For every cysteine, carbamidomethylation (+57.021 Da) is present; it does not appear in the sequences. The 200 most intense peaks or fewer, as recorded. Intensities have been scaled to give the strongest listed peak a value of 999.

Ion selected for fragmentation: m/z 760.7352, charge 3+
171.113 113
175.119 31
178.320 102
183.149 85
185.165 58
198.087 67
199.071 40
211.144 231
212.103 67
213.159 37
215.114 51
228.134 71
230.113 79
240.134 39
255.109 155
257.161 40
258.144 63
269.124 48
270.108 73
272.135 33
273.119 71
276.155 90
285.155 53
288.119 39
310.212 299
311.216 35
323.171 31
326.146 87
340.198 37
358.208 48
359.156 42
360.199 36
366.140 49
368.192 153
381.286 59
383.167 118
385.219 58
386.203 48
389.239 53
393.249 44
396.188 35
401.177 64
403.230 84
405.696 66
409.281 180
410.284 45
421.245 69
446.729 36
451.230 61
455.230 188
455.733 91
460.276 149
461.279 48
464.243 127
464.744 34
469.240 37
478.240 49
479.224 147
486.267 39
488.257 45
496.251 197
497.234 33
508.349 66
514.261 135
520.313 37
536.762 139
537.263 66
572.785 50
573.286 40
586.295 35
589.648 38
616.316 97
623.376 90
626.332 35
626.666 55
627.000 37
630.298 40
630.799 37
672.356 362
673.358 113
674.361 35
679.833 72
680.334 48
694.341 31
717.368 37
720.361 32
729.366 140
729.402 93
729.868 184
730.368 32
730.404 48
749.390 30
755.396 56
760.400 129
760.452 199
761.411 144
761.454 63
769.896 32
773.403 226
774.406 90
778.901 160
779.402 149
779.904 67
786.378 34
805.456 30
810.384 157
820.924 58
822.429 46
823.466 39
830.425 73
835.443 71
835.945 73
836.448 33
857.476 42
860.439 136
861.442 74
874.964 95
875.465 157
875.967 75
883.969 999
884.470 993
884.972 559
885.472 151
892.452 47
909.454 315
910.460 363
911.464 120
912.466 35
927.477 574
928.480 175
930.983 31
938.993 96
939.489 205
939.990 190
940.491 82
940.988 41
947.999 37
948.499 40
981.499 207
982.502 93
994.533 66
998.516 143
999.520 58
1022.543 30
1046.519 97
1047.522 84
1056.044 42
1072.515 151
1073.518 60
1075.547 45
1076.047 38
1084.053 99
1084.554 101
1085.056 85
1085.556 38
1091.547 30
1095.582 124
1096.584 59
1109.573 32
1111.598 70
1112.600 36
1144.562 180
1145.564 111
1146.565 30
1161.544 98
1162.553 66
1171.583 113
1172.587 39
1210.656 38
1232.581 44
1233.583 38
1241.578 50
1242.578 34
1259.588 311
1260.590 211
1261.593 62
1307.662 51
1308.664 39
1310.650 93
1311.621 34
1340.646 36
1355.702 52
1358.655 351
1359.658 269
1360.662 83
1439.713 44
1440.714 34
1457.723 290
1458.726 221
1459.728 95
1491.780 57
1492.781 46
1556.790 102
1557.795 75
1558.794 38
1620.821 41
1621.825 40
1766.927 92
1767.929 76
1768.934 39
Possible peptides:
#1 LGGGTQPLVVVDYAHTPDALEK - 0.99
PTMs: none
Elemental formula: C102H162N26O33
Theoretical neutral mass: 2279.1798 Da
Mass error: +1.8 ppm
Matched intensity: 64%
Backbone bonds with an ion: 19 of 21
Measured neutral mass: 2279.184 Da
Order not shown by the fragments: P17-D18, E21-K22
Explained peaks: 276.155 y2 +EK | 389.239 y3 +L | 460.276 y4 +A | 672.356 y6 +PD | 773.403 y7 +T | 910.460 y8 +H | 981.499 y9 +A | 1144.562 y10 +Y | 572.785 y10++ | 1259.588 y11 +D | 630.298 y11++ | 1358.655 y12 +V | 679.833 y12++ | 1457.723 y13 +V | 729.366 y13++ | 1556.790 y14 +V | 778.901 y14++ | 835.443 y15++ +L | 1766.927 y16 +P | 883.969 y16++ | 947.999 y17++ +Q | 998.516 y18++ +T | 1084.053 y21++ +GGG | 171.113 b2 +LG | 228.134 b3 +G | 285.155 b4 +G | 386.203 b5 +T | 514.261 b6 +Q | 823.466 b9 +PLV | 258.144 y2-H2O | 755.396 y7-H2O | 892.452 y8-H2O | 446.729 y8-H2O++ | 1241.578 y11-H2O | 1340.646 y12-H2O | 1439.713 y13-H2O | 720.361 y13-H2O++ | 769.896 y14-H2O++ | 874.964 y16-H2O++ | 938.993 y17-H2O++ | 939.489 y17-NH3++ | 1075.547 y21-NH3++ | 368.192 b5-H2O | 496.251 b6-H2O | 497.234 b6-NH3 | 805.456 b9-H2O | 257.161 a4 | 358.208 a5 | 486.267 a6 | 183.149 internal PL-CO | 185.165 internal LV-CO | 211.144 internal PL | 212.103 internal TQ-H2O | 213.159 internal LV | 230.113 internal TQ | 273.119 internal GGGT | 310.212 internal PLV | 409.281 internal PLVV | 508.349 internal PLVVV | 623.376 internal PLVVVD | 311.216 internal PLV M+1 | 410.284 internal PLVV M+1 | 461.279 y4 M+1 | 573.286 y10++ M+1 | 630.799 y11++ M+1 | 673.358 y6 M+1 | 674.361 y6 M+2 | 680.334 y12++ M+1 | 729.868 y13++ M+1 | 730.368 y13++ M+2 | 774.406 y7 M+1 | 779.402 y14++ M+1 | 779.904 y14++ M+2 | 835.945 y15++ M+1 | 836.448 y15++ M+2 | 875.465 y16-H2O++ M+1 | 875.967 y16-H2O++ M+2 | 884.470 y16++ M+1 | 884.972 y16++ M+2 | 885.472 y16++ M+3 | 911.464 y8 M+1 | 912.466 y8 M+2 | 939.990 y17-NH3++ M+1 | 940.491 y17-NH3++ M+2 | 940.988 y17-NH3++ M+3 | 948.499 y17++ M+1 | 982.502 y9 M+1 | 1076.047 y21-NH3++ M+1 | 1084.554 y21++ M+1 | 1085.056 y21++ M+2 | 1085.556 y21++ M+3 | 1145.564 y10 M+1 | 1146.565 y10 M+2 | 1242.578 y11-H2O M+1 | 1260.590 y11 M+1 | 1261.593 y11 M+2 | 1359.658 y12 M+1 | 1360.662 y12 M+2 | 1440.714 y13-H2O M+1 | 1458.726 y13 M+1 | 1459.728 y13 M+2 | 1557.795 y14 M+1 | 1558.794 y14 M+2 | 1767.929 y16 M+1 | 1768.934 y16 M+2
Likely co-fragmented peptide: DTAADWMLQQAGGR, charge 2, m/z 760.35; its peaks: 175.119 y1 | 288.119 b3 | 359.156 b4 | 360.199 y4 | 488.257 y5 | 616.316 y6 | 729.402 y7 | 860.439 y8 | 1046.519 y9 | 1161.544 y10 | 1232.581 y11

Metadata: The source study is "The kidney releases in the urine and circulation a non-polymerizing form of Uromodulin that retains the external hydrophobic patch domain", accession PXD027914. Sample conditions: organism: Homo sapiens; method: Orbitrap Fusion Lumos, trypsin digest, EThcD. The digestion used trypsin. Fragmentation used: HCD.